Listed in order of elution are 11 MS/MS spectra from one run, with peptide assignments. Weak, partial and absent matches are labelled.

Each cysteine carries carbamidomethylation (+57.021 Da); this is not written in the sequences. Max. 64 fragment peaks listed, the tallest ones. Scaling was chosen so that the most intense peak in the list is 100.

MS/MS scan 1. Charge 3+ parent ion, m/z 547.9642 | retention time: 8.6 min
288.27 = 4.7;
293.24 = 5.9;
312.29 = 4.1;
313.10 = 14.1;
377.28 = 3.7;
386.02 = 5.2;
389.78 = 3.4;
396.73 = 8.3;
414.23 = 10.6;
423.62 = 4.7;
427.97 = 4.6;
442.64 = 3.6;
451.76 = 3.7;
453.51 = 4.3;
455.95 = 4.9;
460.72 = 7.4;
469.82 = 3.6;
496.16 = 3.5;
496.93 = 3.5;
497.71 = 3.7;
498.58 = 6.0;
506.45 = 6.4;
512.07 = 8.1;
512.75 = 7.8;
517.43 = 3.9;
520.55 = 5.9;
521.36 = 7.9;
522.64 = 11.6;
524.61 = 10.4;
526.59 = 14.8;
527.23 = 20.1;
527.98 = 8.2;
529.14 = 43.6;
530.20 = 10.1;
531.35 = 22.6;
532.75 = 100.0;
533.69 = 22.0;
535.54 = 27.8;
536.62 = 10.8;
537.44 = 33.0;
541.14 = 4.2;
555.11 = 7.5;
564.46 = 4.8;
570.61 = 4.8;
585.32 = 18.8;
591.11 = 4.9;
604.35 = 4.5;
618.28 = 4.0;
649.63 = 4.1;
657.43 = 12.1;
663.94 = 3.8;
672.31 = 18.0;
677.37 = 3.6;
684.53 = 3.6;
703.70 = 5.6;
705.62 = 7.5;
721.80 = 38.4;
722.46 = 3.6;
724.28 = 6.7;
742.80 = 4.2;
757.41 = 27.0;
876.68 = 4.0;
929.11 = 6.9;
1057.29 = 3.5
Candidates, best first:
1. KAALKEEEASPQAAAK (90%)
Molecular formula: C70H120N20O25 | Calculated mass: 1640.8733 Da | Share of listed intensity explained: 21%
Assignments: b10++ = 529.14; y6 = 585.32; y7 = 672.31; y14++ = 721.80; y15++ = 757.41

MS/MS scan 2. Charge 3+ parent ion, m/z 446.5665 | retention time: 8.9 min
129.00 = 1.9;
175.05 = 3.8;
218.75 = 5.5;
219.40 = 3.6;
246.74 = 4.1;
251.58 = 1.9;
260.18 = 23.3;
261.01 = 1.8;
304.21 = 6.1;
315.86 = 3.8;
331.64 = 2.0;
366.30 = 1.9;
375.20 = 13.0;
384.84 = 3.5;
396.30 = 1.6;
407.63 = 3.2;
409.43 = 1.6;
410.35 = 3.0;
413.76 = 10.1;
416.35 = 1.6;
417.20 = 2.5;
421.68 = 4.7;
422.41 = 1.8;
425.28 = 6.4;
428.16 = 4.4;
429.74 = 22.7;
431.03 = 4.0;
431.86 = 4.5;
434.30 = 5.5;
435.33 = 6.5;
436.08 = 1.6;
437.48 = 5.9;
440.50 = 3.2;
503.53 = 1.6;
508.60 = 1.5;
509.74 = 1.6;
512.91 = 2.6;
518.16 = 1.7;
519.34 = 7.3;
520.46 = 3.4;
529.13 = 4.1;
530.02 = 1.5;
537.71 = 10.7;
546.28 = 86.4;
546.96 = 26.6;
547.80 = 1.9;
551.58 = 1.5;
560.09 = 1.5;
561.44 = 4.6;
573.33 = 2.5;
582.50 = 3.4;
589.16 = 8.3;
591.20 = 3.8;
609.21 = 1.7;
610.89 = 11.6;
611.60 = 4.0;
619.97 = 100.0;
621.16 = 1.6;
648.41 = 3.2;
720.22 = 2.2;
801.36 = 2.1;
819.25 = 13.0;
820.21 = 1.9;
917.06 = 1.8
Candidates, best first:
1. VFGRETESKER (99%)
Molecular formula: C56H92N18O20 | Calculated mass: 1336.6735 Da | Share of listed intensity explained: 60%
Assignments: y1 = 175.05; y4++ = 260.18; y6++ = 375.20; b7++ = 410.35; y10+++ = 413.76; y4 = 519.34; y9-NH3++ or y9-H2O++ = 537.71; y9++ = 546.28; b5 = 589.16; y10-H2O++ = 610.89; y10++ = 619.97; b7-H2O = 801.36; b7 = 819.25; b7 isotope = 820.21

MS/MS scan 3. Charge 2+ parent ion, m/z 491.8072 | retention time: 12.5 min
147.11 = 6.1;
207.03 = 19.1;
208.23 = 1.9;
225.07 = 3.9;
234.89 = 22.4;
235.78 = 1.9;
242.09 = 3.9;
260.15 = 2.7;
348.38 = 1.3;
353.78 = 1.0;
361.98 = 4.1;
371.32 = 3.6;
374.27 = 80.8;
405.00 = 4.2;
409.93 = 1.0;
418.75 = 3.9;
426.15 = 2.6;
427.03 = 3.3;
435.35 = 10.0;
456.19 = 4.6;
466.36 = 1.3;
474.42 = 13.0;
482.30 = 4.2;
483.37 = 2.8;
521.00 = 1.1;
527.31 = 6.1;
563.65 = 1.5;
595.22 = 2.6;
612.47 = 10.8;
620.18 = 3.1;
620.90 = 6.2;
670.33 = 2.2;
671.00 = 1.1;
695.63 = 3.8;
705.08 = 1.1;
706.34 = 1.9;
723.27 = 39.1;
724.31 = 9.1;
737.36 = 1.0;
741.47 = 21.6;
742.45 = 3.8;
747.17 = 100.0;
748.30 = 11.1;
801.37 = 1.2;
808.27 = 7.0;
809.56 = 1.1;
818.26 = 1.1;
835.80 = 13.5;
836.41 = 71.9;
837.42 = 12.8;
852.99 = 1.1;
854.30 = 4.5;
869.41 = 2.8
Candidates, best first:
1. LQERPVIK (99%)
Molecular formula: C44H79N13O12 | Calculated mass: 981.5971 Da | Share of listed intensity explained: 37%
Assignments: y1 = 147.11; b2-NH3 = 225.07; y2 = 260.15; y7++ = 435.35; y4 = 456.19; b4 = 527.31; y5 = 612.47; b6 = 723.27; b6 isotope = 724.31; y6 = 741.47; y6 isotope = 742.45; b7 = 836.41; b7 isotope = 837.42; y7 = 869.41

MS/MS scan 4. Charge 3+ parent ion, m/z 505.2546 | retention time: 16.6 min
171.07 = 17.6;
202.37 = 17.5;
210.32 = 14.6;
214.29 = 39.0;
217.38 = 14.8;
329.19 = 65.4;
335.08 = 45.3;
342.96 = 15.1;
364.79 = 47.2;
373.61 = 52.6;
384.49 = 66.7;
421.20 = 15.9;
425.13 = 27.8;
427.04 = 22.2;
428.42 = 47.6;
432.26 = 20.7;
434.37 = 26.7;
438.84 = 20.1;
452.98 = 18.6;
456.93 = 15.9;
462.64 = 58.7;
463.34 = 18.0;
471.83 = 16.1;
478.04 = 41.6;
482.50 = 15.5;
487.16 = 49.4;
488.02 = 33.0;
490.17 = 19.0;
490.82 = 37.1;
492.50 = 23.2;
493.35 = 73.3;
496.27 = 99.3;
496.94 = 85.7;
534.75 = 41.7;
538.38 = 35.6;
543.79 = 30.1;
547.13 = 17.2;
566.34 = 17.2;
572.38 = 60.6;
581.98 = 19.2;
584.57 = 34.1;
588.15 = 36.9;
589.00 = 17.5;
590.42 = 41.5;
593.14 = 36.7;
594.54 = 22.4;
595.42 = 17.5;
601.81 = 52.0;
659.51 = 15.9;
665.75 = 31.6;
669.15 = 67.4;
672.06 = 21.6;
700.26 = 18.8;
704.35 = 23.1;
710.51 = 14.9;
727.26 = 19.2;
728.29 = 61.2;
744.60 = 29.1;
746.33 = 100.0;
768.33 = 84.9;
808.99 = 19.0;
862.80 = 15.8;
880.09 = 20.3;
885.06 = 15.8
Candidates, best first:
1. DKNVDPVGTCVGPR (99%)
Molecular formula: C62H104N20O22S | Calculated mass: 1512.7355 Da | Share of listed intensity explained: 32%
Assignments: y3 = 329.19; y7++ = 373.61; b7++ = 384.49; y4 = 428.42; y9++ = 471.83; b10++ = 543.79; b5 = 572.38; y5 = 588.15; y5 isotope = 589.00; b11++ = 593.14; b6 = 669.15; y13++ = 700.26; y7 = 746.33; b7 = 768.33

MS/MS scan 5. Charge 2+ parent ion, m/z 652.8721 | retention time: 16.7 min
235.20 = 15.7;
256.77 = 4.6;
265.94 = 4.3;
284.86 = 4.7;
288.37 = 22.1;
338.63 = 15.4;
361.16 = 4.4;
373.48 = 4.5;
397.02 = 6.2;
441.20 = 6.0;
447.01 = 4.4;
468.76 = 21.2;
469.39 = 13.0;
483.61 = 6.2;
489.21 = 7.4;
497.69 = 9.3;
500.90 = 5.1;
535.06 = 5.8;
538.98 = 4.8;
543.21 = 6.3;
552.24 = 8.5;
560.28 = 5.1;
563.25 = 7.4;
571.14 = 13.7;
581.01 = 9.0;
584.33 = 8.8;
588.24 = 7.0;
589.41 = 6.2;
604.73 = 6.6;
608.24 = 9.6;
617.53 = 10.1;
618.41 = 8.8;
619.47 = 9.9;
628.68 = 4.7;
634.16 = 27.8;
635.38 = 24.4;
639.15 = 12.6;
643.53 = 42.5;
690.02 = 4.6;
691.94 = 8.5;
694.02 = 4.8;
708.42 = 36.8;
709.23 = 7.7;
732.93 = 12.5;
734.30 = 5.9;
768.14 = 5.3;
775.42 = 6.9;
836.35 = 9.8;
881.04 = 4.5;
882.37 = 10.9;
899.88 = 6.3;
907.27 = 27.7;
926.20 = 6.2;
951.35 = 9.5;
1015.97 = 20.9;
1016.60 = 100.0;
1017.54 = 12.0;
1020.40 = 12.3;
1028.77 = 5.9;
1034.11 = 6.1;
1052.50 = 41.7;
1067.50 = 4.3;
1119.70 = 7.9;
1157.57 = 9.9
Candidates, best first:
1. RKLTPLEEYR (55%)
Assignments: prec-H2O++ = 643.53; y7 = 907.27; y8 = 1020.40

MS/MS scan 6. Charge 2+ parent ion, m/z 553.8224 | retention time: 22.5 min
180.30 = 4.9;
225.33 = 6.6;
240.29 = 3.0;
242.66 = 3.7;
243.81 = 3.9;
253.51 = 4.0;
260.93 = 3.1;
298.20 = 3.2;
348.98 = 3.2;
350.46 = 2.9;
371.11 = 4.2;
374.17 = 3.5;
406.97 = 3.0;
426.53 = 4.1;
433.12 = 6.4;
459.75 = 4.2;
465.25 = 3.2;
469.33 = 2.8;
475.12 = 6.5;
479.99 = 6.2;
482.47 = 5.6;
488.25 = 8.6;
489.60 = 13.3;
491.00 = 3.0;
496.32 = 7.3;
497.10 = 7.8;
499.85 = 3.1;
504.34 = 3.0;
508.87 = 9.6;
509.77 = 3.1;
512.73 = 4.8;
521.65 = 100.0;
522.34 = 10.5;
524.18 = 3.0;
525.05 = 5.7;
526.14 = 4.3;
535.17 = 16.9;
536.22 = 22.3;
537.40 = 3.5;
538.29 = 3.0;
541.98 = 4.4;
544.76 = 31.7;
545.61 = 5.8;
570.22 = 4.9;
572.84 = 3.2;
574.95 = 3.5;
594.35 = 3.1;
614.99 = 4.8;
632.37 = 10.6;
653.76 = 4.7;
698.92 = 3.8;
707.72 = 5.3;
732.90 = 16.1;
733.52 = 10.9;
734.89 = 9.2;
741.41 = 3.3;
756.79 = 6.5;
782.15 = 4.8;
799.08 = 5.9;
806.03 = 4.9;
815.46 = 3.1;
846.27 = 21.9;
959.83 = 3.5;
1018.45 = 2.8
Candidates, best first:
1. LM[Oxidation]LTLM[Oxidation]KPK (99%)
Molecular formula: C49H91N11O13S2 | Calculated mass: 1105.6239 Da | Share of listed intensity explained: 20%
Assignments: b2 = 260.93; b3 = 374.17; b4 = 475.12; y8-H2O++ = 488.25; prec-H2O++ = 544.76; b5-H2O = 570.22; y5 = 632.37; y6 = 733.52; y7 or b7-NH3 = 846.27

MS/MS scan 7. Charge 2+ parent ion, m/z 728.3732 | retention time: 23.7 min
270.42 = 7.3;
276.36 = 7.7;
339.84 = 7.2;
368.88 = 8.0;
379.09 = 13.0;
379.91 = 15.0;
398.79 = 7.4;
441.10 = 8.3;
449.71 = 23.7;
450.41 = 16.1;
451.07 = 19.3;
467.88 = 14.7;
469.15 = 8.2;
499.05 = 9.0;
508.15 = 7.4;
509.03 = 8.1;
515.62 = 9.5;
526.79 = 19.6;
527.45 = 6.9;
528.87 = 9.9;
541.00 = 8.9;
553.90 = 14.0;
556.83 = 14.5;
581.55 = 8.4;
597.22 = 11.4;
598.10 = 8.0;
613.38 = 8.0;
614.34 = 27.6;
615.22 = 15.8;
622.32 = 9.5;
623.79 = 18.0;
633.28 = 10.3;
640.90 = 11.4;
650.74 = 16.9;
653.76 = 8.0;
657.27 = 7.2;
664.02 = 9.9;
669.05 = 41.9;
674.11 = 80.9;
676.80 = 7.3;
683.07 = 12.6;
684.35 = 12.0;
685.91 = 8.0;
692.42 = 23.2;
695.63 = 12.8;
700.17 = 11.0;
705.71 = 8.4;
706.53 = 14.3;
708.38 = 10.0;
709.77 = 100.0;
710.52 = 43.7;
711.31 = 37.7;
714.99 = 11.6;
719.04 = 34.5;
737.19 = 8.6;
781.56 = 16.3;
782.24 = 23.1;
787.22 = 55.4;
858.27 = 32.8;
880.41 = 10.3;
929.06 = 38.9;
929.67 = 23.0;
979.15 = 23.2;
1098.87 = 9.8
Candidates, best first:
1. LQDAVAALPDDAEK (90%)
Molecular formula: C62H102N16O24 | Calculated mass: 1454.7253 Da | Share of listed intensity explained: 30%
Assignments: b3-NH3 = 339.84; a5 = 499.05; b5-H2O = 509.03; y6-NH3 = 657.27; b7 = 669.05; y6 = 674.11; prec-H2O++ = 719.04; b8 = 782.24; y7 = 787.22; y8 = 858.27; y9 = 929.06

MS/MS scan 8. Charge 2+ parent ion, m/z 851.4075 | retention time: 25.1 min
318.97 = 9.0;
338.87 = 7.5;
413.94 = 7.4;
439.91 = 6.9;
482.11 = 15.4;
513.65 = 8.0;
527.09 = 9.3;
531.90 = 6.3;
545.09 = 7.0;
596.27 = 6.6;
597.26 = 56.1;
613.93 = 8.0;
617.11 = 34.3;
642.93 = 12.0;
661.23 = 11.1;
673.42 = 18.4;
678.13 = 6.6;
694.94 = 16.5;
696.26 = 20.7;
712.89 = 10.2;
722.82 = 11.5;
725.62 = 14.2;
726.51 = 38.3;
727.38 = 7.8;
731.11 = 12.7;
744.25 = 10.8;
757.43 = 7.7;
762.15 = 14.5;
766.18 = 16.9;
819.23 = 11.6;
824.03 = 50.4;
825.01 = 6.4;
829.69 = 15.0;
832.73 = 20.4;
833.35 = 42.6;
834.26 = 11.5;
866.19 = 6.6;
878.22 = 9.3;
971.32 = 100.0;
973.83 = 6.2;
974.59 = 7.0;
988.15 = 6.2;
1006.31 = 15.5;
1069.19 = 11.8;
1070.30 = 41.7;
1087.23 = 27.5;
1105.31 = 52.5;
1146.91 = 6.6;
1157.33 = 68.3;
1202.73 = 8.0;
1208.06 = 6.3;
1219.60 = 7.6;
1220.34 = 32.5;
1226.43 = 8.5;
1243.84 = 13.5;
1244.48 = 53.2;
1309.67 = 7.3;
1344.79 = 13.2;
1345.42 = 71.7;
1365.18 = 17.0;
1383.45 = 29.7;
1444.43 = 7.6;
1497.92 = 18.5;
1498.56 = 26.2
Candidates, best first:
1. GISVTSSVM[Oxidation]QVDYDGK (99%)
Molecular formula: C71H116N18O28S | Calculated mass: 1700.7927 Da | Share of listed intensity explained: 65%
Assignments: y3 = 318.97; b4-H2O = 338.87; b5-H2O = 439.91; y4 = 482.11; b6-H2O = 527.09; b6 = 545.09; y5 = 597.26; y12++ = 673.42; y6-H2O = 678.13; y6 = 696.26; y13++ = 722.82; b8 = 731.11; y14-H2O++ = 757.43; y14++ = 766.18; y7 = 824.03; y7 isotope = 825.01; b9 = 878.22; y8 = 971.32; b10-H2O = 988.15; b10 = 1006.31; y9 = 1070.30; b11-H2O = 1087.23; b11 = 1105.31; y10 = 1157.33; b12 = 1220.34; y11-H2O = 1226.43; y11 = 1244.48; y12 = 1345.42; b13 = 1383.45; y13 = 1444.43; b14 = 1498.56

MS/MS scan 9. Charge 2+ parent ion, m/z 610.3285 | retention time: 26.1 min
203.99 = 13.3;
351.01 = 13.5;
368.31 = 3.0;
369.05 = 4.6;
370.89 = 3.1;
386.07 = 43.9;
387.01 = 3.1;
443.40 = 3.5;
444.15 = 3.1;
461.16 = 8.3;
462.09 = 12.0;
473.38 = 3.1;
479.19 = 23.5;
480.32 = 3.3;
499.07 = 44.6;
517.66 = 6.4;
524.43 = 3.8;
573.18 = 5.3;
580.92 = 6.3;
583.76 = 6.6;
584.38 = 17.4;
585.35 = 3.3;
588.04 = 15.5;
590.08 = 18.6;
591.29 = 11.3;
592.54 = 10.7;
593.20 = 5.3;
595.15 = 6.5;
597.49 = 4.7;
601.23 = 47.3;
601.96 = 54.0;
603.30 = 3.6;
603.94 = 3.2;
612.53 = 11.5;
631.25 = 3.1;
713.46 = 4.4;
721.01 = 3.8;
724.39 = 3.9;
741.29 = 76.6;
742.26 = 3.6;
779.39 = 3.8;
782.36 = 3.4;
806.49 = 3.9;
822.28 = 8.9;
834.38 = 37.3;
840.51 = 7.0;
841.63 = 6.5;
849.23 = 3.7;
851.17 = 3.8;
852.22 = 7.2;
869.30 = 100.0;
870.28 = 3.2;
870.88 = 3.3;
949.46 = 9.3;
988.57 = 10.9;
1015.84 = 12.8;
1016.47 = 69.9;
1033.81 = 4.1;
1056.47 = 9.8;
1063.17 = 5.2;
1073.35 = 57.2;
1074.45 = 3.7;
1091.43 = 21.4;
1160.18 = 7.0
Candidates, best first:
1. RNDLIEQFGK (99%)
Molecular formula: C53H86N16O17 | Calculated mass: 1218.6357 Da | Share of listed intensity explained: 67%
Assignments: y2 = 203.99; y3 = 351.01; b3-NH3 = 369.05; b3 = 386.07; b3 isotope = 387.01; y4-H2O = 461.16; y4-NH3 = 462.09; y4 = 479.19; y4 isotope = 480.32; b4 = 499.07; y5-H2O = 590.08; b5-NH3 = 595.15; prec-H2O++ = 601.23; b6-NH3 = 724.39; b6 = 741.29; b6 isotope = 742.26; y7 = 834.38; b7-NH3 = 852.22; b7 = 869.30; b7 isotope = 870.28; y8 = 949.46; b8 = 1016.47; b9-NH3 = 1056.47; b9 = 1073.35; b9 isotope = 1074.45

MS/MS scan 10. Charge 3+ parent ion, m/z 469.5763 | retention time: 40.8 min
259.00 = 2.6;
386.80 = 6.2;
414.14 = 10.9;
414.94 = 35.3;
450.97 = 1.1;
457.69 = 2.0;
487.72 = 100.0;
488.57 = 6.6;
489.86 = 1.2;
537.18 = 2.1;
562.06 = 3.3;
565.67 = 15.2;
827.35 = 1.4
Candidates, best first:
1. EFGVFSELVSHR (90%)
Molecular formula: C64H95N17O19 | Calculated mass: 1405.6990 Da | Share of listed intensity explained: 70%
Assignments: b2-H2O = 259.00; y7++ = 414.14; y8++ = 487.72; y9++ = 537.18; y10++ = 565.67; y7 = 827.35

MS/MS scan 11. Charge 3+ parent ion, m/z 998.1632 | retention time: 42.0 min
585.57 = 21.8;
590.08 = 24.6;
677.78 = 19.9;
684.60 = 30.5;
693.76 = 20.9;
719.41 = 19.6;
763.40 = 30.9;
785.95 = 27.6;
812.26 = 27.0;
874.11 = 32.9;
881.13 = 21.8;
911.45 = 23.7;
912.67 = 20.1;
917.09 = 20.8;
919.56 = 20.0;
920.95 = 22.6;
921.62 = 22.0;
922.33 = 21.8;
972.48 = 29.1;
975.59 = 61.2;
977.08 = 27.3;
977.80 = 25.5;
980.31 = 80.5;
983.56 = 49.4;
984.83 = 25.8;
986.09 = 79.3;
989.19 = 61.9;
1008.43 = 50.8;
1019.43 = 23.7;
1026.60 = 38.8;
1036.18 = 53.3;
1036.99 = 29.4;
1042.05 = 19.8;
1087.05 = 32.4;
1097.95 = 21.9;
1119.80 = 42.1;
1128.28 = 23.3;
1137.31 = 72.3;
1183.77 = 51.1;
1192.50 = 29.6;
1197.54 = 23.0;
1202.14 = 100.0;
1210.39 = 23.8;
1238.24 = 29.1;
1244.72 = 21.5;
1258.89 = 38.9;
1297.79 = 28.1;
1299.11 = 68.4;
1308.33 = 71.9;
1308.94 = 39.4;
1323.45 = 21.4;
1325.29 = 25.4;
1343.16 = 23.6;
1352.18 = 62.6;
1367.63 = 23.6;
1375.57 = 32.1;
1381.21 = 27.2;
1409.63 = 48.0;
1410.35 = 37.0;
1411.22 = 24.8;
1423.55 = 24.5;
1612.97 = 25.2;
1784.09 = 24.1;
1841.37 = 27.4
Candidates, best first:
1. ITDIGEGKVLALLSDSGDAESTTENVSDR (99%)
Molecular formula: C123H206N34O52 | Calculated mass: 2991.4520 Da | Share of listed intensity explained: 32%
Assignments: y5 = 590.08; y6 = 719.41; b15++ = 763.40; b19-H2O++ = 919.56; y9 = 1008.43; b10 = 1026.60; b22++ = 1087.05; y10 = 1137.31; b24++ = 1202.14; y24-H2O++ = 1238.24; b25++ = 1258.89; b26++ = 1308.33; y12 = 1323.45; b27-H2O++ = 1343.16; b27++ = 1352.18; b28++ = 1409.63; b16 = 1612.97

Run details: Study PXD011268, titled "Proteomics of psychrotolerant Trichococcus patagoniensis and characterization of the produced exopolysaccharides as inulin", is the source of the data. The sample originates from Trichococcus patagoniensis. Sample details: strain: DSM 18806T; material: cells; treatment: growth at 0 °C; extract: French press lysate, in-gel tryptic digest; fraction: gel slice b. Digest: trypsin. MS/MS on LTQ Orbitrap, fragmentation by CID. Expect fragment mass errors of up to 0.5 m/z.